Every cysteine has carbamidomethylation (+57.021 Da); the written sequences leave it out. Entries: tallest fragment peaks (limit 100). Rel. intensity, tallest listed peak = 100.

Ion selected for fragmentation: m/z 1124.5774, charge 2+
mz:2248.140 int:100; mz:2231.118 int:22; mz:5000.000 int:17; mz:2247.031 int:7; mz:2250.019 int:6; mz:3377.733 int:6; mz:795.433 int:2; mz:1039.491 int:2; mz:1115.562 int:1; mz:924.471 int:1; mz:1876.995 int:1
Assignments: y6 = 795.433, y7 = 924.471, y8 = 1039.491, precursor-H2O++ = 1115.562, y16 = 1876.995, precursor = 2248.140
Proposed sequence: QNEPTLSIQVVDEPLHCLR
Assignment confidence: toss-up, 40%
Close rivals: QNEPTLSLQVVDEPLHCLR, long shot, 20%
I/L variants: identical fragment masses.
Measured neutral mass: 2247.140 Da

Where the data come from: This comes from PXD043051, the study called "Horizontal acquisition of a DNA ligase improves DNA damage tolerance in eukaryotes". Origin (species): Adineta vaga. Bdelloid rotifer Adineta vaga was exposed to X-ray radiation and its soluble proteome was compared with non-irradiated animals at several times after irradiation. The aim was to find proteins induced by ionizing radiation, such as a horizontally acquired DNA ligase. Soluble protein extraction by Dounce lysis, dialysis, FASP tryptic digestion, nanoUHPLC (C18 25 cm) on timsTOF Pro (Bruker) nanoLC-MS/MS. Sample conditions: material: whole animal soluble protein extract. The protease here was trypsin. Instrument for these spectra: timsTOF Pro.